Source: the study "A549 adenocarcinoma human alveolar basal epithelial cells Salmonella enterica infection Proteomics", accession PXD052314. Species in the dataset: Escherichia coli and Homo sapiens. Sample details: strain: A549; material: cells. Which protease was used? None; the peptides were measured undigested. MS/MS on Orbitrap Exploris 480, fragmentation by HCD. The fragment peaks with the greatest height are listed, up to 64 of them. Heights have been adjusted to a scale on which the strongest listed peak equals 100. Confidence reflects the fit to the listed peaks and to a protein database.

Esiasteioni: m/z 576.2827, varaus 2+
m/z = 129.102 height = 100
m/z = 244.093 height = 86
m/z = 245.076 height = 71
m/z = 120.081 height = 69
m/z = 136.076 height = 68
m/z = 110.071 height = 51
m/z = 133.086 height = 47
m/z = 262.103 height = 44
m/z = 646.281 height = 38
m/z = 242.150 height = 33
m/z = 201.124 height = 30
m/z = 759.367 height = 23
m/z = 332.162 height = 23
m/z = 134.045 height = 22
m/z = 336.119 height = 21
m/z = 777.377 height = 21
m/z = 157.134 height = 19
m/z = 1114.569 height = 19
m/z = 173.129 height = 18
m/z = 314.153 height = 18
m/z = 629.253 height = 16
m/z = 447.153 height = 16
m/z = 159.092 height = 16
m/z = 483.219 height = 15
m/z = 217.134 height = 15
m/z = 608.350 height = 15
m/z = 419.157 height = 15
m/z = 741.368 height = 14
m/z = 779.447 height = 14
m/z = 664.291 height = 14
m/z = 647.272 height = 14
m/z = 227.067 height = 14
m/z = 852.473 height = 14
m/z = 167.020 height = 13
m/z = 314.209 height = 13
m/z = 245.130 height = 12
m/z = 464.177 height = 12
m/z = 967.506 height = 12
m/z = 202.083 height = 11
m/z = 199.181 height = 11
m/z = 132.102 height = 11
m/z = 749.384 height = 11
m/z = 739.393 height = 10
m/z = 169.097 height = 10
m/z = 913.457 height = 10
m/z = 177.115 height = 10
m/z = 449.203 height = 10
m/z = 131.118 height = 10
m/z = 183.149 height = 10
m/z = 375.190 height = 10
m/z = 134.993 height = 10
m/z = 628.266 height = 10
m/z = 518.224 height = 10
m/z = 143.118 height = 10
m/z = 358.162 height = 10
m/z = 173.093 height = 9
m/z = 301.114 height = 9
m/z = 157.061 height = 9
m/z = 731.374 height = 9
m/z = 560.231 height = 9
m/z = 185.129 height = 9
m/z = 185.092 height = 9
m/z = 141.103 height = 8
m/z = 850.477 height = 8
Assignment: QDGYLSLLQD
Estimated confidence: confident
Modifications: none
Calculated monoisotopic mass: 1150.5506 Da
Error: +0.2 ppm
Intensity explained: 40%
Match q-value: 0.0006
Order taken from the database: Q1-D2, L5-S6
Ion assignments: y1 (134.045) | imm Y (136.076) | b2-NH3 (227.067) | b2 (244.093) | y2-NH3 (245.076) | y2 (262.103) | b3 (301.114) | LSL internal (314.209) | DGY internal (336.119) | y3-NH3 (358.162) | y3 (375.190) | b4-NH3 (447.153) | DGYL internal (449.203) | b4 (464.177) | b5-NH3 (560.231) | b6-H2O (646.281) | b6-NH3 (647.272) | b6 (664.291) | a7 (749.384) | b7-H2O (759.367) | b7 (777.377)